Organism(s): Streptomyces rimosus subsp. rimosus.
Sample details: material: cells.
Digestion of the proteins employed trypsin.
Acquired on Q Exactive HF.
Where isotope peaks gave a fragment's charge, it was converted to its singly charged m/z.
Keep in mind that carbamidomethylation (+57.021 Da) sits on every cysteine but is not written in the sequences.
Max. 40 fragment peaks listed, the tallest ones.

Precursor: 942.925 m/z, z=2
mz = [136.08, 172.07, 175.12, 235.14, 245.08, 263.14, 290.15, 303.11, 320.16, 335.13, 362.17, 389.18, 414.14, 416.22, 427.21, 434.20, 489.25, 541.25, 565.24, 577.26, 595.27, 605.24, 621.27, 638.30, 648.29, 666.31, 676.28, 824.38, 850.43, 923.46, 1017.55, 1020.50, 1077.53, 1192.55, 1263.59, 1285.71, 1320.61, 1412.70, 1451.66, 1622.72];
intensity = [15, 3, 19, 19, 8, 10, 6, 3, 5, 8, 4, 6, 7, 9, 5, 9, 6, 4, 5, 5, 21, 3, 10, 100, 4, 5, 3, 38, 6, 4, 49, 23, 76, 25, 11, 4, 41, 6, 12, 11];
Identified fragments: y1 175.12; y2 290.15; y3 427.21; y4 541.25; y5 638.30; y6 824.38; y7 923.46; y8 1020.50; y9 1077.53; y10 1192.55; y11 1263.59; y12 1320.61; y13 1451.66; y15 1622.72; b2 263.14; b3 320.16; b4 434.20; b5 565.24; y5-NH3 621.27; b6-NH3 605.24; b7-NH3 676.28; a2 235.14; int(GN) 172.07; int(GNM) 303.11; int(YGN) 335.13; immonium Y 136.08
Leading candidate: VYGNMGADGPVWPNHDR (confident, 99%)
Molecular formula: C82H117N25O25S | Intensity explained: 77% | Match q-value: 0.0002 | Source protein: General stress protein 69 (yhdN5, A0ABY3Z0L2) | Residues: 86-102 | Taxon: Streptomyces rimosus